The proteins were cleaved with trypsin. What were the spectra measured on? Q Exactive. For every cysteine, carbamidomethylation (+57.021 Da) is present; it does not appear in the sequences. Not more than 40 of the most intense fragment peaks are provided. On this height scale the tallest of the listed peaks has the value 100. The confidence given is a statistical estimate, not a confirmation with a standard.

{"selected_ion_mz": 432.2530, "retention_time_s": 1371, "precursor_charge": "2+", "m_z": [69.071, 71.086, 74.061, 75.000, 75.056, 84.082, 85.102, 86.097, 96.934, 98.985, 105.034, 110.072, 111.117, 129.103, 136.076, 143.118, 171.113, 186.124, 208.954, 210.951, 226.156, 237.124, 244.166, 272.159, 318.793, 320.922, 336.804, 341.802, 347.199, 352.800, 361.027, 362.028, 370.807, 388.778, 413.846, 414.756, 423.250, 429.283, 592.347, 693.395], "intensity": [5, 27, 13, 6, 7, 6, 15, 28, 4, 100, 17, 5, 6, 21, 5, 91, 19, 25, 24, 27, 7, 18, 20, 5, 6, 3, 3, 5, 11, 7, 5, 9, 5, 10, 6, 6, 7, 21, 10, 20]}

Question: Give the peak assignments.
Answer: 244.166 y2 +PK | 429.283 y4 +GK | 592.347 y5 +Y | 693.395 y6 +T | 347.199 y6^2 | 171.113 b2 +GI | 272.159 b3 +T | 129.103 y1-18 | 226.156 y2-18 | 143.118 a2 | 423.250 parent-18^2 | 74.061 imm T | 84.082 imm K-17 | 86.097 imm L/I | 136.076 imm Y

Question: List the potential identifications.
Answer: GITYGKPK
Confidence: confident

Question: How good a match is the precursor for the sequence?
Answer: By calculation the m/z is 432.2529, which means an error of +0.2 ppm.

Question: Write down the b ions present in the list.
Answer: b2 and b3.